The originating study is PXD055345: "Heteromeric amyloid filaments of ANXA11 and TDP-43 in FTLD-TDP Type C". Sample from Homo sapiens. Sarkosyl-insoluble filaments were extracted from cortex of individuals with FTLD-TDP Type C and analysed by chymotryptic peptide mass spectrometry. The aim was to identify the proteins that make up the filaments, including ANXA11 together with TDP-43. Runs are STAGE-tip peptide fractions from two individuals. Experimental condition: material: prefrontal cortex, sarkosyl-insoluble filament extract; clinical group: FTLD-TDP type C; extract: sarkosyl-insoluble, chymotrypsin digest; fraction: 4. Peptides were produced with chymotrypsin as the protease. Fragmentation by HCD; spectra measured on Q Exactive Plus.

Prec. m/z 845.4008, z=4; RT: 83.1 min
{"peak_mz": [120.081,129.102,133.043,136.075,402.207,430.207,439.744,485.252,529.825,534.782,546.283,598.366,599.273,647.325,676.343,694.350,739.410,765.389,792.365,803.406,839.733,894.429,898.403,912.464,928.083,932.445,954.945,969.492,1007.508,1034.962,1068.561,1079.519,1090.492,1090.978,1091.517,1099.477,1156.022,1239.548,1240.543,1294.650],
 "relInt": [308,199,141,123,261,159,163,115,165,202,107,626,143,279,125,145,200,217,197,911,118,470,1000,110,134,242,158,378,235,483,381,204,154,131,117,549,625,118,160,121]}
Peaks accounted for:
1079.519,y9
792.365,y13²⁺
898.403,y15²⁺ +PD
599.273,y15³⁺
954.945,y16²⁺ +I
1034.962,y17²⁺ +C[+57.0215]
1099.477,y18²⁺ +E
1156.022,y19²⁺ +I
598.366,b6
912.464,b9 +PGC[+57.0215]
969.492,b10 +G
485.252,b10²⁺
1068.561,b11 +V
534.782,b11²⁺
1090.978,y18-NH3²⁺
120.081,b2-NH3²⁺
133.043,Imm-C(cam)
Rank 1: RVVATAPGC[+57.0215]GVIEC[+57.0215]IPDC[+57.0215]TSRDQLGRQTDF
Confidence: probable, 90%
Formula: C139H228N44O48S3
Backbone bonds with an ion: 10 of 29
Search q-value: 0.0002
Measured neutral mass: 3377.574 Da